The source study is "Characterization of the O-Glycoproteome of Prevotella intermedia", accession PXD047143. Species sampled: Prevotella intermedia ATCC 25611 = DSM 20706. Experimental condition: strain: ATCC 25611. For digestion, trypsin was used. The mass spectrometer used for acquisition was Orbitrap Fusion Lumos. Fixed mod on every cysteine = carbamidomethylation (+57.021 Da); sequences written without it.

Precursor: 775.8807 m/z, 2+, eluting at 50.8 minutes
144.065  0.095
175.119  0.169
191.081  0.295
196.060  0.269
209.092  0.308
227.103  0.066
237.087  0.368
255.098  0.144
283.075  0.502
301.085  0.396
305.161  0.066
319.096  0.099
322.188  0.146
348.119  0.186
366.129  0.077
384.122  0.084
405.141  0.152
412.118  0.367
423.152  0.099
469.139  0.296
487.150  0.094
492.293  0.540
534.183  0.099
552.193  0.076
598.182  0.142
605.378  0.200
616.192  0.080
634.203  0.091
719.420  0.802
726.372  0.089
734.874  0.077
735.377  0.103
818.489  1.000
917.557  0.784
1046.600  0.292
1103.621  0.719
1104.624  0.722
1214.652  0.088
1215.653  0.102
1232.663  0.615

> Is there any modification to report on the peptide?
Yes. Modification list: acetylation on the N-terminus and oxidation on M2.

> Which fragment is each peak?
175.119 y1, 322.188 y2, 492.293 y4, 605.378 y5, 719.420 y6, 818.489 y7, 917.557 y8, 1046.600 y9, 1103.621 y10, 1232.663 y11, 319.096 b2, 634.203 b5, 305.161 y2-NH3, 1214.652 y11-H2O, 255.098 b2-CH4SO, 301.085 b2-H2O, 487.150 b4-H2O, 616.192 b5-H2O, 144.065 a1, 1104.624 y10 13C, 1215.653 y11-H2O 13C

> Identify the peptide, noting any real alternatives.
(ac)-EM(ox)EGEVVNIGLFR (confidence 85%)

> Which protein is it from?
Mechanosensitive ion channel protein (CTM59_12485, A0A2M8TI71), residues 300 to 312; number of other genes with the same peptide: 10.

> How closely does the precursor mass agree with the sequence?
m/z (calc) = 775.8796; error = +1.4 ppm.

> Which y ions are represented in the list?
y1, y2, y4, y5, y6, y7, y8, y9, y10 and y11.